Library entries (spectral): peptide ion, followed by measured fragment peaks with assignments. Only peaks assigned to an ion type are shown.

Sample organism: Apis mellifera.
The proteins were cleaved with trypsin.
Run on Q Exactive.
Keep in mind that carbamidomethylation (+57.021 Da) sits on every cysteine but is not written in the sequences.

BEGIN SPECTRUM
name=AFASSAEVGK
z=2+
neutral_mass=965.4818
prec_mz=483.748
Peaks
120.081 / 100 = imm F, 129.103 / 14 = y1-H2O, 131.082 / 2 = int(AS-CO), 147.113 / 8 = y1, 159.076 / 5 = int(AS), 186.123 / 4 = y2-H2O, 187.107 / 2 = y2-NH3, 191.118 / 86 = a2,
201.087 / 5 = int(AE), 204.134 / 16 = y2, 219.113 / 33 = b2, 228.098 / 7 = int(ASS-H2O), 246.109 / 3 = int(ASS), 288.119 / 7 = int(SAE), 290.150 / 2 = b3, 300.155 / 3 = int(AEV),
303.206 / 18 = y3, 375.152 / 11 = int(SSAE), 414.237 / 5 = y4-H2O, 432.246 / 7 = y4, 503.285 / 7 = y5, 590.311 / 15 = y6, 659.338 / 4 = y7-H2O, 677.347 / 28 = y7,
730.371 / 7 = y8-H2O, 748.384 / 60 = y8
END SPECTRUM
Conf.: very high

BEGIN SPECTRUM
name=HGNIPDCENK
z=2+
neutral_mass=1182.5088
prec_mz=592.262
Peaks
110.072 / 100 = imm H, 129.102 / 86 = y1-H2O, 130.086 / 15 = y1-NH3, 133.043 / 7 = imm C(cam), 147.113 / 20 = y1, 167.093 / 12 = a2, 172.072 / 4 = int(GN), 195.088 / 58 = b2,
213.086 / 8 = int(PD), 244.129 / 10 = y2-NH3, 261.156 / 25 = y2, 290.081 / 7 = int(CE), 291.120 / 40 = b3-H2O, 309.130 / 56 = b3, 372.187 / 6 = y3-H2O, 373.118 / 19 = int(PDC),
394.220 / 45 = a4, 404.203 / 5 = b4-H2O, 405.107 / 7 = int(DCE), 422.215 / 70 = b4, 502.161 / 19 = int(PDCE), 533.203 / 7 = y4-NH3, 550.228 / 26 = y4, 665.257 / 6 = y5,
744.301 / 6 = y6-H2O, 745.282 / 18 = y6-NH3, 762.309 / 97 = y6, 794.326 / 7 = b7, 875.394 / 9 = y7, 923.361 / 10 = b8, 989.432 / 6 = y8, 1046.458 / 25 = y9,
1183.516 / 17 = p
END SPECTRUM
Conf.: very high

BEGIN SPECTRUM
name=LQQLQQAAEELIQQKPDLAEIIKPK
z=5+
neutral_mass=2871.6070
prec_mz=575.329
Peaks
129.102 / 100 = y1-H2O, 130.086 / 7 = y1-NH3, 147.112 / 26 = y1, 173.092 / 18 = int(AE-CO), 201.087 / 37 = int(AE), 215.139 / 9 = int(EL-CO), 225.123 / 9 = b2-NH3, 226.154 / 18 = y2-H2O,
242.150 / 49 = b2, 242.184 / 8 = int(IK), 243.133 / 14 = int(EL), 244.165 / 54 = y2, 257.125 / 9 = int(QQ), 259.093 / 20 = int(EE), 326.171 / 8 = int(PDL), 330.127 / 9 = int(AEE),
353.182 / 19 = b3-NH3, 355.236 / 6 = y3-NH3, 370.209 / 87 = b3, 372.260 / 20 = y3, 466.261 / 6 = b4-NH3, 483.292 / 35 = b4, 598.428 / 9 = y5, 611.349 / 24 = b5,
727.475 / 15 = y6, 739.406 / 10 = b6, 745.437 / 10 = y13-H2O²⁺, 745.928 / 24 = y13-NH3²⁺, 810.986 / 7 = y14²⁺, 1123.672 / 70 = y10
END SPECTRUM
Conf.: very high

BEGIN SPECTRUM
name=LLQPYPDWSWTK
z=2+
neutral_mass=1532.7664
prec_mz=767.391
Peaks
129.102 / 59 = y1-H2O, 130.087 / 25 = y1-NH3, 136.075 / 100 = imm Y, 147.113 / 29 = y1, 159.092 / 32 = imm W, 199.180 / 61 = a2, 227.176 / 26 = b2, 521.277 / 14 = y4,
707.348 / 15 = y5, 919.431 / 87 = y7, 1179.547 / 41 = y9
END SPECTRUM
Conf.: very high

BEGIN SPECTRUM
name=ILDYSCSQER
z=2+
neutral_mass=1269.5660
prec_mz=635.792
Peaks
133.043 / 22 = imm C(cam), 136.076 / 20 = imm Y, 175.119 / 34 = y1, 199.180 / 29 = a2, 227.176 / 7 = b2, 342.204 / 12 = b3, 679.291 / 12 = y5, 766.312 / 47 = y6,
929.371 / 39 = y7, 1044.405 / 100 = y8, 1157.503 / 20 = y9
END SPECTRUM
Conf.: very high

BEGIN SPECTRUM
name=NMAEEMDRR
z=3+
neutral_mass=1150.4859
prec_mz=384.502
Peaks
112.087 / 11 = imm R-NH3, 158.092 / 6 = y1-NH3, 173.092 / 18 = int(AE-CO), 175.119 / 57 = y1, 201.087 / 14 = int(AE), 218.095 / 15 = a2, 229.064 / 4 = b2-NH3, 314.191 / 17 = y2-NH3,
330.128 / 7 = int(AEE), 331.219 / 100 = y2, 344.664 / 4 = y5-H2O²⁺, 429.221 / 26 = y3-NH3, 560.258 / 18 = y4-NH3, 577.283 / 23 = y4, 689.298 / 15 = y5-NH3, 706.326 / 34 = y5,
817.357 / 38 = y6-H2O, 818.340 / 9 = y6-NH3, 835.370 / 56 = y6, 906.408 / 88 = y7
END SPECTRUM
Conf.: very high